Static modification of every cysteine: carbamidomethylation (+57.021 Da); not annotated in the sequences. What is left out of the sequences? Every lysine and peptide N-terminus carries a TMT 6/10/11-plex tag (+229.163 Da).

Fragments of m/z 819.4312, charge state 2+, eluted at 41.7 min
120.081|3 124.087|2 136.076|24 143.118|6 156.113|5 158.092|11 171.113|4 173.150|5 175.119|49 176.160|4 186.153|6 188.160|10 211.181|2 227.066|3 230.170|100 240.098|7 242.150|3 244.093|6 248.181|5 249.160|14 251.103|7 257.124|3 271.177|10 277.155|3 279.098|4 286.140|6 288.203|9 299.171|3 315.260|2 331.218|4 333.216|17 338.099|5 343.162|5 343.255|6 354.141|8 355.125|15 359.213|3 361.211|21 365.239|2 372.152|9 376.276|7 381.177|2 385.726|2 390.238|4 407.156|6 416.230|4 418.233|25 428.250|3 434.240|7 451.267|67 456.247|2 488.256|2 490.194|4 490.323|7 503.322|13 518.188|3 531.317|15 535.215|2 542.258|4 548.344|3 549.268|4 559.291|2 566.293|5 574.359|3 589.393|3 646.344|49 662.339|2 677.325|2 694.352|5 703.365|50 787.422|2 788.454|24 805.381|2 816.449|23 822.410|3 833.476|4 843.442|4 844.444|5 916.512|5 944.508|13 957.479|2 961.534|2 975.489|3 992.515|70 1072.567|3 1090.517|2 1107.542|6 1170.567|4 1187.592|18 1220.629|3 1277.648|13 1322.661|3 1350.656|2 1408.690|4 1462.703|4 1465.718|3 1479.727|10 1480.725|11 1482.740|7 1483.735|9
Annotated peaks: 175.119 [y1 +R], 288.203 [y2 +I], 451.267 [y3 +Y], 566.293 [y4 +D], 694.352 [y5 +Q], 822.410 [y6 +Q], 992.515 [y8 +GL], 1107.542 [y9 +D], 1220.629 [y10 +L], 1277.648 [y11 +G], 361.211 [b1 +M], 418.233 [b2 +G], 531.317 [b3 +L], 646.344 [b4 +D], 703.365 [b5 +G], 816.449 [b6 +L], 944.508 [b7 +Q], 1072.567 [b8 +Q], 1187.592 [b9 +D], 1350.656 [b10 +Y], 158.092 [y1-NH3], 271.177 [y2-NH3], 434.240 [y3-NH3], 549.268 [y4-NH3], 677.325 [y5-NH3], 805.381 [y6-NH3], 975.489 [y8-NH3], 1090.517 [y9-NH3], 1170.567 [b9-NH3], 333.216 [a1], 390.238 [a2], 503.322 [a3], 788.454 [a6], 916.512 [a7], 1322.661 [a10], 143.118 [internal-GL-CO], 171.113 [internal-GL], 242.150 [internal-LQ], 244.093 [internal-QD], 249.160 [internal-YI-CO], 251.103 [internal-DY-CO], 257.124 [internal-QQ], 277.155 [internal-YI], 279.098 [internal-DY], 286.140 [internal-GLD], 299.171 [internal-GLQ], 343.162 [internal-GLDG], 372.152 [internal-QQD], 407.156 [internal-QDY], 535.215 [internal-QQDY], 136.076 [immonium Y], 230.170 [cleaved tag]
Plausible peptides: {"MGLDGLQQDYIR": "high, 99%"}
Theoretical neutral mass: 1636.8446 Da
Precursor mass error: +2.0 ppm
Matched intensity: 78%
Cleavages seen: 11 of 11
Source protein: Calcium-transporting ATPase type 2C member 1 (Atp2c1, Q64566)
Organism: Rattus norvegicus

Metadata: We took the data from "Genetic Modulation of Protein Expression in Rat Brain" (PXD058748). Species of origin: Rattus norvegicus. Experimental condition: material: whole brain. Protein cleavage by trypsin. Run on Orbitrap Fusion, fragmented with HCD.